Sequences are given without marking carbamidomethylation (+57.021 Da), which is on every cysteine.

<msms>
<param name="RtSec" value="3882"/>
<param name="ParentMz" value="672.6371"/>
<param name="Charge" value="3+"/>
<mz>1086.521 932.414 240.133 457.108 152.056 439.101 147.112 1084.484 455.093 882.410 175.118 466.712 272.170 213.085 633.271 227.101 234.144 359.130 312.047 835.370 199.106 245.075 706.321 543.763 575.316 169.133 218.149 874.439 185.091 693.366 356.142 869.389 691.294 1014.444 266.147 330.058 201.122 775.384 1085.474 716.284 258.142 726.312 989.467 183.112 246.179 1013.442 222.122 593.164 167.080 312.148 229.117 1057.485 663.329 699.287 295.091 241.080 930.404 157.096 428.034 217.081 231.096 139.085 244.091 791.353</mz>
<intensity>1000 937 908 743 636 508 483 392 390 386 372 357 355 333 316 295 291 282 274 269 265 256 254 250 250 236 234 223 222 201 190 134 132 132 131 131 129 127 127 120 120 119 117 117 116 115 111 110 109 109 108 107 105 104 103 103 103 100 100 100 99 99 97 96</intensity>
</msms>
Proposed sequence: GVDNGRAPDMAPEEVDESK
Posterior probability: 0.90
Precursor mass error: -0.4 ppm
Explained intensity: 27%
Bond coverage: 8 of 18
Measured neutral mass: 2014.889 Da
Stretches of unproven order: G1-V2, D3-D9, E14-E17
Peak annotations: y8 = 932.414 | y1 = 147.112 | b11 = 1084.484 | b9 = 882.410 | y8²⁺ = 466.712 | y2 = 234.144 | y7 = 835.370 | y6 = 706.321 | internal PEE = 356.142 | b10 isotope = 1014.444 | b10 = 1013.442 | y17²⁺ = 930.404 | b2 = 157.096 | y4-NH3²⁺ = 231.096 | b2-H2O = 139.085

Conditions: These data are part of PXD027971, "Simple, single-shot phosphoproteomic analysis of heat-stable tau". The study covers Macaca mulatta and Rattus norvegicus. The study develops an antibody-free, single-shot LC-MS/MS method to profile phosphorylation across the whole heat-stable tau protein, first in young versus aged rat frontal cortex and then in rhesus macaque prefrontal cortex. Macaques of different ages, young (<18 years) and aged (>18 years), including an aged animal with known low tau phosphorylation, were analysed. Each sample was run as total lysate and after TiO2 phosphopeptide enrichment, using either DTT or TCEP reduction. Protease for the digest: trypsin. The instrument was Q Exactive.